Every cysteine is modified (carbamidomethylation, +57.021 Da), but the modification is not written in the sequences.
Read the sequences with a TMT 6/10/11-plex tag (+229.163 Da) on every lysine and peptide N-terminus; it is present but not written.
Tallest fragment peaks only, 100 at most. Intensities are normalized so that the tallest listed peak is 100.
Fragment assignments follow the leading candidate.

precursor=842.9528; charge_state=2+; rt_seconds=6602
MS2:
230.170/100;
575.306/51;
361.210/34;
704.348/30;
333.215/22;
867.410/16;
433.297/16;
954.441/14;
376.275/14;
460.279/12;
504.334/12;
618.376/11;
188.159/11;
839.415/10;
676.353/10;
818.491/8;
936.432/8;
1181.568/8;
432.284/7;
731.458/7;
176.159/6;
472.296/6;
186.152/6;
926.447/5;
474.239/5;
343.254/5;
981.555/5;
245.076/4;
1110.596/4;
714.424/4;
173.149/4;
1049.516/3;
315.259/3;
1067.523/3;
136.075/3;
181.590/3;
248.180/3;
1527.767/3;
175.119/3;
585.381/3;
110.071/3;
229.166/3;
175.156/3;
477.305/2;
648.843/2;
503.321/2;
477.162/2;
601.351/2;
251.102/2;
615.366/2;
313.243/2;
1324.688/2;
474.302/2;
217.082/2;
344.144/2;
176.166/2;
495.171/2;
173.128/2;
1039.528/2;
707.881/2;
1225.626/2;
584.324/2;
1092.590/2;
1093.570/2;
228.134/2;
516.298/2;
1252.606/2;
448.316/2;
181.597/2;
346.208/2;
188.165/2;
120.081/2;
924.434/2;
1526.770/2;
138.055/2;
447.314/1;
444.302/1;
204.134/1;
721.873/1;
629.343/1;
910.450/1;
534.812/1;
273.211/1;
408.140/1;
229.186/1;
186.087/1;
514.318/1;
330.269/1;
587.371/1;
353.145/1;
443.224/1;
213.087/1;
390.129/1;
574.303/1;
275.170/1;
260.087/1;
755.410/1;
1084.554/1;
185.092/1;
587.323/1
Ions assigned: 376.28 y1+, 433.30 y2+, 504.33 y3+, 618.38 y4+, 731.46 y5+, 818.49 y6+, 981.56 y7+, 1110.60 y8+, 1225.63 y9+, 1324.69 y10+, 361.21 b1+, 460.28 b2+, 575.31 b3+, 704.35 b4+, 867.41 b5+, 954.44 b6+, 1067.52 b7+, 1181.57 b8+, 1252.61 b9+, 601.35 y4-NH3+, 1092.59 y8-H2O+, 1093.57 y8-NH3+, 936.43 b6-H2O+, 1049.52 b7-H2O+, 333.22 a1+, 432.28 a2+, 676.35 a4+, 839.42 a5+, 926.45 a6+, 1039.53 a7+, 186.09 int(NA), 217.08 int(DE-CO), 228.13 int(LN), 245.08 int(DE), 251.10 int(YS), 344.14 int(VDE), 390.13 int(DEY-H2O), 408.14 int(DEY), 495.17 int(DEYS), 136.08 imm(Y), 230.17 cleaved tag
Likeliest peptide: MVDEYSLNAGK - 99%
PTMs: only the fixed ones | Elemental formula: C68[13C]8H123N15[15N]2O23S | Theoretical neutral mass: 1683.8908 Da | Matched intensity: 76% | Cleavages seen: 10 of 10 | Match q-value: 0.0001 | Neutral mass: 1683.891 Da

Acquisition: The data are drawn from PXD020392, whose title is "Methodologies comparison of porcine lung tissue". The analysed material came from Sus scrofa domesticus. The study compares lung proteomes of control pigs and pigs that breathed hydrogen sulfide, using this as a test case for MS2, SPS-MS3 and real-time-search MS3 acquisition of TMT-labelled peptides. All conditions are pooled in one TMT 11-plex, so each run holds a mix of control and H2S samples and differs only in acquisition method. Conditions of this sample: material: lung tissue; tmt mix: control and hydrogen sulfide inhalation lung samples; fraction: fraction 4. Protein cleavage by trypsin. Fragmentation: HCD; instrument: Orbitrap Fusion Lumos.